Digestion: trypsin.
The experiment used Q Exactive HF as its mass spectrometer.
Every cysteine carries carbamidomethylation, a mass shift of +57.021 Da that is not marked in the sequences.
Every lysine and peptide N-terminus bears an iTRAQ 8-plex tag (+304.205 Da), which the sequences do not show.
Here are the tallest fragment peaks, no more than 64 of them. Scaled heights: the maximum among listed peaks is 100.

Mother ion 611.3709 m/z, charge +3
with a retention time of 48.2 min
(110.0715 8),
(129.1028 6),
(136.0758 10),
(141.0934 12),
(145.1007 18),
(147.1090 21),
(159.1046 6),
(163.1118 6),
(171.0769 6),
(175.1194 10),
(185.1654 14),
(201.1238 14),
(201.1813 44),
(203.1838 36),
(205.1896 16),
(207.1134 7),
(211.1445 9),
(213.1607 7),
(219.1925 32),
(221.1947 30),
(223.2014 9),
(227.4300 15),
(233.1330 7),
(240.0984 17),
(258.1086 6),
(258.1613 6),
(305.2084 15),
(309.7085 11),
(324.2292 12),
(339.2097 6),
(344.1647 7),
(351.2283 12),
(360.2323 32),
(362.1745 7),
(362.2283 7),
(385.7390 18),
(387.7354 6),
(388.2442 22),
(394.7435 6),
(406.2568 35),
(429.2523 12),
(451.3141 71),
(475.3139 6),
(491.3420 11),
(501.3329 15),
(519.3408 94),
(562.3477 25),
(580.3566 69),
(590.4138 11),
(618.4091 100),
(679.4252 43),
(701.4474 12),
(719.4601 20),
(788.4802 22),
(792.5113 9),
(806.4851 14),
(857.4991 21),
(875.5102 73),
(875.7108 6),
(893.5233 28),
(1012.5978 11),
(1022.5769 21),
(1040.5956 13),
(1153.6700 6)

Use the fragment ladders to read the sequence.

A precursor at m/z 611.3709 with charge 3+ means a neutral mass of 1831.091 Da.

y series, read from the C-terminus, starting from water plus a proton (19.018):
y1 451.3141: +432.2963 = K(+304.21)
y2 580.3566: +129.0425 = E
y3 679.4252: +99.0686 = V
y4 792.5113: +113.0861 = L/I
From: last y ion; to: whole peptide (MH+); difference: 1039.59 = a gap (residues unknown)

b ions read from the N-terminal end; the starting point is a proton (1.007):
b1 406.2568: +405.2495 = T with the terminal +304.21
b2 519.3408: +113.0840 = L/I
b3 618.4091: +99.0683 = V
b4 719.4601: +101.0510 = T
b5 806.4851: +87.0250 = S
b6 893.5233: +87.0382 = S
b7 1040.5956: +147.0723 = F
b8 1153.6700: +113.0744 = L/I
From the end of the b ladder to the whole peptide (MH+, less water): 660.42 = a gap (residues unknown)

The peptide assignment is TLVTSSFLVEK, for which the calculated mass is 1831.092 Da. The mass differences alone cannot distinguish L from I.

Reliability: almost certain, 99%
Assigned peaks: int(LV-CO) 185.1654; int(VT) 201.1238; int(LV) 213.1607; intact tag 305.2084; y(4)-NH3(2+) 388.2442; b(1) 406.2568; y(1) 451.3141; a(2) 491.3420; b(2)-H2O 501.3329; b(2) 519.3408; y(2)-H2O 562.3477; y(2) 580.3566; a(3) 590.4138; b(3) 618.4091; y(3) 679.4252; b(4)-H2O 701.4474; b(4) 719.4601; b(5)-H2O 788.4802; y(4) 792.5113; b(5) 806.4851; b(6)-H2O 875.5102; b(6) 893.5233; a(7) 1012.5978; b(7)-H2O 1022.5769; b(7) 1040.5956; b(8) 1153.6700